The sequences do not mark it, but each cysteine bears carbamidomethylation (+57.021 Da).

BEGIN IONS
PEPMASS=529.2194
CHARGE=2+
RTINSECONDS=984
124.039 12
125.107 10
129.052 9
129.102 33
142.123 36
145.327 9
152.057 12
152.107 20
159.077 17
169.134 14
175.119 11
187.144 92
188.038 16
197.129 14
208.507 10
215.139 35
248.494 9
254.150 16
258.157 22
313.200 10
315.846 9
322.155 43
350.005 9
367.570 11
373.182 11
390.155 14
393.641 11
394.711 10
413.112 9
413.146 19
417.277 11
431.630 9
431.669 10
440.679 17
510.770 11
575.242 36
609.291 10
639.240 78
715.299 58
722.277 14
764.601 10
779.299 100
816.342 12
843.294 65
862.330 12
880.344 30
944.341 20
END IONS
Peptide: LTGM(ox)SDDM(ox)R [99%]
PTMs: oxidation on M4 and oxidation on M8; Formula: C39H68N12O18S2; Theoretical neutral mass: 1056.4216 Da; Error: +2.5 ppm; Intensity explained: 59%; Protein: PIWI, putative (EHI_125650, C4LVV2); Position in protein: 312-320; Protein's organism: Entamoeba histolytica
Interpreted peaks: {"175.119": "y1", "187.144": "a2", "197.129": "b2-H2O", "215.139": "b2", "254.150": "b3-H2O", "258.157": "y2-CH4SO", "322.155": "y2", "373.182": "y3-CH4SO", "393.641": "y6++", "413.146": "y7-H2O++", "575.242": "y5-CH4SO", "639.240": "y5", "722.277": "y6-CH4SO", "779.299": "y7-CH4SO", "843.294": "y7", "880.344": "y8-CH4SO", "944.341": "y8"}

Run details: Sample species: Entamoeba histolytica HM-1:IMSS. The study asks which proteins bind the Rho small GTPase EhRacM, a negative regulator of macropinocytosis in Entamoeba histolytica. HA-tagged EhRacM and an empty HA vector (mock) were expressed in trophozoites, crosslinked, and immunoprecipitated with anti-HA. Three independent co-IP pairs were analysed by shotgun proteomics. Experimental condition: strain: HM-1:IMSS; material: trophozoites; genotype: empty vector (pEhEx-HA mock); treatment: DSP crosslinking; medium: BIS medium; extract: anti-HA co-immunoprecipitation eluate. Digestion of the proteins employed trypsin. Acquisition instrument: Orbitrap Fusion Lumos.